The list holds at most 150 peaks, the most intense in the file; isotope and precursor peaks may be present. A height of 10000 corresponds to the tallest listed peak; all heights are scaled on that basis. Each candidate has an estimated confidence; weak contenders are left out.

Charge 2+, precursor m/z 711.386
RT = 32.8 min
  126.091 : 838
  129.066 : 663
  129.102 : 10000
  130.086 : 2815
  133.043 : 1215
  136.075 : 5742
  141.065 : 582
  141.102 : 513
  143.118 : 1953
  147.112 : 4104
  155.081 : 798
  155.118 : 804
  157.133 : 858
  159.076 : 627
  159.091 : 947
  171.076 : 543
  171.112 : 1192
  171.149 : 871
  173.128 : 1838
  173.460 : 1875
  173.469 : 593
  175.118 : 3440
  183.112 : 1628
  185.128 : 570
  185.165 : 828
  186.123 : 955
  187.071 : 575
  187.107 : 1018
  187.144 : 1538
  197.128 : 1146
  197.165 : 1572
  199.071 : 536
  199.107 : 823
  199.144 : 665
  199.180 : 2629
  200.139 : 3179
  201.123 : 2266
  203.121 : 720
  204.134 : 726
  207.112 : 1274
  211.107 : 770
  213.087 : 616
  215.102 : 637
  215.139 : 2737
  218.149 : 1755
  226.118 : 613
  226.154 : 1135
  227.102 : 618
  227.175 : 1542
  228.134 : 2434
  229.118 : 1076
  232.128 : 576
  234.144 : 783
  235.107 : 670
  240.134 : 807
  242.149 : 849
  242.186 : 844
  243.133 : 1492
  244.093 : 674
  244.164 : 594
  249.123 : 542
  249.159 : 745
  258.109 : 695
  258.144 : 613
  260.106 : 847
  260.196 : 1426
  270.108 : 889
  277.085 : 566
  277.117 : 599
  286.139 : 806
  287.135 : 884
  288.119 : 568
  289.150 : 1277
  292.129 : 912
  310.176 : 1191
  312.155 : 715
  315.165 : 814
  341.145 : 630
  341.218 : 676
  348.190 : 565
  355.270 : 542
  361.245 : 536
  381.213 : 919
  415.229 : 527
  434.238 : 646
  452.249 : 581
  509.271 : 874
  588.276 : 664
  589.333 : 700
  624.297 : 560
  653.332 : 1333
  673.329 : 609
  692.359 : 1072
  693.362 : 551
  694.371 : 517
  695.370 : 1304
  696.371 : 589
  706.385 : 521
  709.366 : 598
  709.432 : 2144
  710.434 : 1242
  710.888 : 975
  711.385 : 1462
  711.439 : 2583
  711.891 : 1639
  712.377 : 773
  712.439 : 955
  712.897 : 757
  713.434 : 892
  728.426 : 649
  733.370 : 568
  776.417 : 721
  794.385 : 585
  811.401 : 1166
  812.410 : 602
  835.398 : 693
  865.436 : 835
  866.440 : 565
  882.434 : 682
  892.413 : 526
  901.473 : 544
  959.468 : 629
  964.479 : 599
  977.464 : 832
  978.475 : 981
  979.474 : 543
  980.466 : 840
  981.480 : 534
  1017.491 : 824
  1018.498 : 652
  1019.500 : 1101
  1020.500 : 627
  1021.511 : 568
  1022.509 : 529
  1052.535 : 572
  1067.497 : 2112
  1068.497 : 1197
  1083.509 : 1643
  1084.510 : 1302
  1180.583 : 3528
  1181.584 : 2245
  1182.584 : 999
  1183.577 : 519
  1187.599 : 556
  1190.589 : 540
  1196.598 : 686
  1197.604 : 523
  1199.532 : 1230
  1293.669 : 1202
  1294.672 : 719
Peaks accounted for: y(1) +K = 147.112, y(2) +A = 218.149, y(4) +SF = 452.249, y(5) +G = 509.271, y(6) +D = 624.297, y(8) +IQ = 865.436, y(9) +D = 980.466, y(10) +S = 1067.497, y(11) +L = 1180.583, y(12) +I = 1293.669, b(2) +KI = 242.186, b(3) +L = 355.270, y(1)-18 = 129.102, y(1)-17 = 130.086, y(2)-18 = 200.139, y(2)-17 = 201.123, y(3)-17 = 348.190, y(4)-18 = 434.238, b(11)-17 = 1187.599, prec^2 = 711.385, prec^2 13C = 711.891, y(8) 13C = 866.440, y(10) 13C = 1068.497, y(11) 13C = 1181.584, y(11) 13C2 = 1182.584, y(12) 13C = 1294.672
Match: KILSDIQDGSFAK [very high, 99%]
Chemical formula: C63H104N16O21
Calculated monoisotopic mass: 1420.7562 Da
Matched intensity: 28%
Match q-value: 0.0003
Residues the ladder does not order: I6-Q7, S10-F11

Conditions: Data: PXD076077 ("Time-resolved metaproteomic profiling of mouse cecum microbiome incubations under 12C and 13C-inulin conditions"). Cleaved with trypsin. How were the spectra acquired? On Orbitrap Fusion, using HCD.